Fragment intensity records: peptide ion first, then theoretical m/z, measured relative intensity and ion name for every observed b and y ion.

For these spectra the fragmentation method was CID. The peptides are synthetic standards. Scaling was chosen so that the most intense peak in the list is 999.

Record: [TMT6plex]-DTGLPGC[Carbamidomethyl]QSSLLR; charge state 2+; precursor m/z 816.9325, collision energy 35
[345.197:160] b1
[352.208:10] y6²⁺
[401.287:20] y3
[446.245:80] b2
[460.735:10] y8²⁺
[488.319:30] y4
[503.266:280] b3
[509.261:20] y9²⁺
[575.351:50] y5
[616.350:829] b4
[703.410:50] y6
[713.403:30] b5
[770.425:50] b6
[863.440:30] y7
[920.462:50] y8
[930.455:50] b7
[1017.515:999] y9
[1058.514:50] b8
[1130.599:50] y10
[1145.546:20] b9
[1187.620:130] y11
[1232.578:30] b10
[1288.668:220] y12
[1345.662:50] b11
[1458.746:90] b12

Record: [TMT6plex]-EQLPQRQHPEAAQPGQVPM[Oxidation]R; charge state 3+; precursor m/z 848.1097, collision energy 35
[736.894:599] b10²⁺
[772.413:200] b11²⁺
[800.408:599] y7
[807.931:400] b12²⁺
[871.960:999] b13²⁺
[971.987:200] y17²⁺
[1062.561:400] b17²⁺
[1092.558:200] y19²⁺
[1246.685:200] b8

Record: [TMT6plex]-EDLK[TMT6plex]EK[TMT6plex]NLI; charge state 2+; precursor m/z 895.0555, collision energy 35
[359.213:100] b1
[474.240:300] b2
[601.897:100] y6²⁺
[658.439:949] y7²⁺
[716.487:849] y4
[772.966:799] b7²⁺
[829.508:999] b8²⁺
[845.529:100] y5
[944.582:100] b4
[1073.624:200] b5
[1202.787:100] y6
[1315.871:300] y7
[1430.882:50] b6

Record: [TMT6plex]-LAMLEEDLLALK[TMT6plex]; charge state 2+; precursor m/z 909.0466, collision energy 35
[343.254:200] b1
[376.276:410] y1
[414.291:330] b2
[489.360:370] y2
[545.332:430] b3
[560.397:529] y3
[658.416:350] b4
[673.481:290] y4
[786.565:769] y5
[787.459:579] b5
[901.592:150] y6
[916.501:120] b6
[1030.635:360] y7
[1031.528:999] b7
[1144.612:450] b8
[1159.677:370] y8
[1257.696:519] b9
[1272.761:320] y9
[1328.733:519] b10
[1403.802:230] y10
[1441.817:200] b11
[1474.839:350] y11

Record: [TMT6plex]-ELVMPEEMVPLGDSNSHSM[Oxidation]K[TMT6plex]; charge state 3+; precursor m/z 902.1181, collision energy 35
[359.213:83] b1
[376.276:250] y1
[417.721:55] y5²⁺
[472.297:166] b2
[474.742:28] y6²⁺
[518.258:139] y7²⁺
[523.311:55] y2
[571.365:278] b3
[575.772:55] y8²⁺
[604.282:111] y9²⁺
[610.343:139] y3
[660.824:55] y10²⁺
[702.406:888] b4
[709.351:999] y11²⁺
[747.402:111] y4
[758.885:166] y12²⁺
[799.459:55] b5
[824.405:139] y13²⁺
[834.434:111] y5
[888.927:139] y14²⁺
[928.501:139] b6
[948.477:83] y6
[953.448:28] y15²⁺
[1001.974:222] y16²⁺
[1035.509:166] y7
[1048.005:83] b17²⁺
[1057.544:389] b7
[1067.495:111] y17²⁺
[1091.521:139] b18²⁺
[1117.029:83] y18²⁺
[1150.536:139] y8
[1165.039:250] b19²⁺
[1173.571:111] y19²⁺
[1188.584:361] b8
[1207.557:111] y9
[1287.653:749] b9
[1417.694:611] y11
[1497.789:55] b11
[1647.803:28] y13
[1669.838:55] b13

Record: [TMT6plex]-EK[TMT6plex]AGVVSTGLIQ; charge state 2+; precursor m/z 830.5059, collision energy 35
[359.213:10] b1
[521.837:60] b6²⁺
[565.353:30] b7²⁺
[615.877:50] b8²⁺
[644.387:390] b9²⁺
[700.929:999] b10²⁺
[716.471:10] b2
[757.471:789] b11²⁺
[787.508:10] b3
[943.598:40] b5
[944.541:20] y10
[1042.666:80] b6
[1129.698:30] b7
[1230.746:10] b8
[1287.767:10] b9
[1400.851:30] b10

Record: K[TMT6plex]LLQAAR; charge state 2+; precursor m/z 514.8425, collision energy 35
[175.119:378] y1
[246.156:54] y2
[317.193:81] y3
[356.750:135] b4²⁺
[392.268:243] b5²⁺
[427.787:243] b6²⁺
[445.252:135] y4
[471.349:999] b2
[558.336:135] y5
[584.433:459] b3
[671.420:81] y6
[712.492:432] b4
[783.529:432] b5
[854.566:621] b6

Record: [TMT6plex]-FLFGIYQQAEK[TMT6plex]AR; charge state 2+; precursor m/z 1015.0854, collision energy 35
[377.239:490] b1
[490.323:569] b2
[530.309:20] y7²⁺
[603.414:370] y3
[611.841:30] y8²⁺
[637.391:480] b3
[668.383:30] y9²⁺
[694.413:749] b4
[696.893:100] y10²⁺
[732.457:120] y4
[770.428:120] y11²⁺
[803.494:220] y5
[807.497:619] b5
[826.970:250] y12²⁺
[892.511:240] b11²⁺
[928.030:280] b12²⁺
[931.552:200] y6
[970.560:310] b6
[1059.611:270] y7
[1098.619:190] b7
[1222.674:999] y8
[1226.677:140] b8
[1297.714:100] b9
[1335.758:200] y9
[1392.780:849] y10
[1426.757:220] b10
[1539.848:639] y11
[1652.932:340] y12
[1784.015:60] b11
[1855.052:160] b12

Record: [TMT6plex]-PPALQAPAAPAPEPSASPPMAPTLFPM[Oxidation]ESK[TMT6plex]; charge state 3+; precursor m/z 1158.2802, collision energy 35
[376.276:12] y1
[647.849:25] y9²⁺
[683.368:25] y10²⁺
[736.456:25] b5
[739.386:25] y4
[807.493:74] b6
[836.439:123] y5
[845.941:999] y13²⁺
[889.457:136] y14²⁺
[904.545:12] b7
[924.975:12] y15²⁺
[968.492:12] y16²⁺
[975.582:62] b8
[983.507:123] y6
[1017.018:259] y17²⁺
[1046.620:259] b9
[1081.539:37] y18²⁺
[1096.591:37] y7
[1130.066:173] y19²⁺
[1197.639:12] y8
[1214.110:99] y21²⁺
[1214.709:444] b11
[1249.629:62] y22²⁺
[1294.691:247] y9
[1333.674:49] y24²⁺
[1365.729:49] y10
[1440.805:148] b13
[1593.822:12] y12
[1624.890:12] b15
[1690.875:62] y13
[1695.927:49] b16
[1777.907:12] y14
[1782.959:210] b17

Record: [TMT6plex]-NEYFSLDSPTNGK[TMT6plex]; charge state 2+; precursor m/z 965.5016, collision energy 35
[344.213:50] b1
[376.276:30] y1
[433.297:80] y2
[473.256:160] b2
[474.253:20] y7²⁺
[547.340:50] y3
[636.319:200] b3
[648.388:30] y4
[745.441:230] y5
[783.387:190] b4
[832.473:999] y6
[870.419:120] b5
[947.500:220] y7
[983.504:60] b6
[1060.584:80] y8
[1098.531:959] b7
[1147.616:190] y9
[1185.562:130] b8
[1294.684:120] y10
[1383.663:10] b10
[1457.747:80] y11
[1497.706:30] b11
[1554.727:20] b12
[1586.790:20] y12

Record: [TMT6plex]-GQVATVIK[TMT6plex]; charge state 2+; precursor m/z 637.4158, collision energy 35
[287.192:260] b1
[345.242:20] y4²⁺
[376.276:999] y1
[380.760:20] y5²⁺
[415.250:689] b2
[430.294:30] y6²⁺
[489.360:779] y2
[494.324:10] y7²⁺
[514.319:689] b3
[585.356:789] b4
[588.428:490] y3
[686.403:539] b5
[689.476:699] y4
[760.513:959] y5
[785.472:729] b6
[859.581:480] y6
[898.556:569] b7
[987.640:170] y7

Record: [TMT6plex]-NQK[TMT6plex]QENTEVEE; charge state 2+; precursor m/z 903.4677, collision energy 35
[472.272:20] b2
[543.819:100] b5²⁺
[600.841:120] b6²⁺
[651.364:130] b7²⁺
[715.886:999] b8²⁺
[765.420:589] b9²⁺
[829.941:769] b10²⁺
[957.588:40] b4
[1086.631:40] b5
[1200.674:30] b6
[1334.664:20] y9
[1430.764:10] b8
[1462.722:10] y10